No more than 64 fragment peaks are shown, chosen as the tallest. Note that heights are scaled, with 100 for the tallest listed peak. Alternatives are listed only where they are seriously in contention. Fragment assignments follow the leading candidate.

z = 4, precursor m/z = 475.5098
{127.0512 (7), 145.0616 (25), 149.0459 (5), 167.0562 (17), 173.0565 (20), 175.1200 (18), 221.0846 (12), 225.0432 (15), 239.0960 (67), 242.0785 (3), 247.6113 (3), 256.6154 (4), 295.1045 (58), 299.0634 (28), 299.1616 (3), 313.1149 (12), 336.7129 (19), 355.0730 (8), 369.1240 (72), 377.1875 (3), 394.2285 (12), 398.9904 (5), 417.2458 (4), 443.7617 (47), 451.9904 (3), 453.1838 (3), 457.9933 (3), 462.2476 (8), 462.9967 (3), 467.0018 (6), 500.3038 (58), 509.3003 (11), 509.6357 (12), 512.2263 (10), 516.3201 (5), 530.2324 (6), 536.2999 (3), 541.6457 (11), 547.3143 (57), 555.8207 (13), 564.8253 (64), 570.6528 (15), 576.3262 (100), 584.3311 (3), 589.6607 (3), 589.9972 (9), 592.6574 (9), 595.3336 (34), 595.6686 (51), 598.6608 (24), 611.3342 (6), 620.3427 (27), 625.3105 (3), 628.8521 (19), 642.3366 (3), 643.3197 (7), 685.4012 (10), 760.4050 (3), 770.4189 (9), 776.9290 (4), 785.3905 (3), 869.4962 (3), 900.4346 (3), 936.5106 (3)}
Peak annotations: 175.1200 y1 +R, 417.2458 y3 +LE, 516.3201 y4 +V, 336.7129 y5++ +R, 394.2285 y6++ +D, 443.7617 y7++ +V, 500.3038 y8++ +L, 564.8253 y9++ +E, 628.8521 y10++ +Q, 685.4012 y11++ +L, 509.3003 y12+++ +R, 547.3143 y13+++ +N, 576.3262 y14+++ +S, 595.3336 y15+++ +G, 173.0565 b2 +DG, 530.2324 b5 +SNR, 643.3197 b6 +L, 770.4189 y6-NH3, 869.4962 y7-NH3, 555.8207 y9-H2O++, 620.3427 y10-NH3++, 242.0785 b3-H2O, 512.2263 b5-H2O, 256.6154 b5-H2O++, 625.3105 b6-H2O, 377.1875 b7-H2O++, 145.0616 a2, 509.6357 y12+++ 13C, 595.6686 y15+++ 13C
Best match: DGSNRLQELVDRVLER - 99%
Mods: none
Matched intensity: 60%
Backbone bonds with an ion: 14 of 15
Residues the ladder does not order: L14-E15

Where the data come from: The sample originates from Homo sapiens. The digest was prepared with trypsin. The fragmentation method was HCD.